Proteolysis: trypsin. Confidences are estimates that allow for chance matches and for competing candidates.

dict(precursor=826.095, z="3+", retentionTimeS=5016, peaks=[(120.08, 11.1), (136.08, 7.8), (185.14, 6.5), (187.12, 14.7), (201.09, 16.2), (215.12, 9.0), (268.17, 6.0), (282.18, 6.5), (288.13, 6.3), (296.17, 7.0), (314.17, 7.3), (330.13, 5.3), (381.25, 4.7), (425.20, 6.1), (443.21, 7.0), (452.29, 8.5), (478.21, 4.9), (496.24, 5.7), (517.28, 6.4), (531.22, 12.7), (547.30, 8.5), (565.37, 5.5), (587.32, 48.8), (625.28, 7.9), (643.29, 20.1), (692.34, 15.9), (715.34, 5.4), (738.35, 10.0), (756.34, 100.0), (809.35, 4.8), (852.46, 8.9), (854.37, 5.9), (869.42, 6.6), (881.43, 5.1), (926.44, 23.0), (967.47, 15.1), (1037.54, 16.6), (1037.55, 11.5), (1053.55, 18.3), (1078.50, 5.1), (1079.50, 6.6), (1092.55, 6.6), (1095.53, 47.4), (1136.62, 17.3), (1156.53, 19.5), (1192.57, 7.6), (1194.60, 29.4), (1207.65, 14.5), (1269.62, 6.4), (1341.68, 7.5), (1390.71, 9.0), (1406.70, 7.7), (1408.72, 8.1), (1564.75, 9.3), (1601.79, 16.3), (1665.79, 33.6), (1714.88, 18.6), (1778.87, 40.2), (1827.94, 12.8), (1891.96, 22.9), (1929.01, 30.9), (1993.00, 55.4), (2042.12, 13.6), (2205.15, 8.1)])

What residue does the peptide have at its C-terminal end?
Leucine or isoleucine (L/I)

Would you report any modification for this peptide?
The answer is yes: oxidation on M22.

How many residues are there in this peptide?
It has 23 residues.

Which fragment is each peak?
m/z 756.34: y6
m/z 1929.01: b19-NH3
m/z 926.44: y8
m/z 643.29: b6
m/z 1156.53: y10
m/z 1136.62: b11
m/z 692.34: y6-CH4SO
m/z 1207.65: b12
m/z 531.22: y4
m/z 1037.55: b10
m/z 452.29: internal-PLAVA
m/z 625.28: b6-H2O
m/z 314.17: b3
m/z 443.21: b4
m/z 869.42: y7
m/z 282.18: internal-PLA
m/z 1269.62: y11
m/z 425.20: b4-H2O
m/z 268.17: internal-GIP
m/z 496.24: b5-H2O
m/z 565.37: internal-PLAVAI
m/z 330.13: internal-EAE
m/z 478.21: internal-PQHD
m/z 381.25: internal-PLAV

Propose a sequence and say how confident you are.
EAIEAEIPLAVAITEGIPQHDM[+15.9949]L (0.98)

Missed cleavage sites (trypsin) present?
None.

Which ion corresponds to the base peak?
m/z 756.34: y6, the last 6 residues (PQHDML), charge 1+.

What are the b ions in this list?
b3, b4, b6, b10, b11 and b12.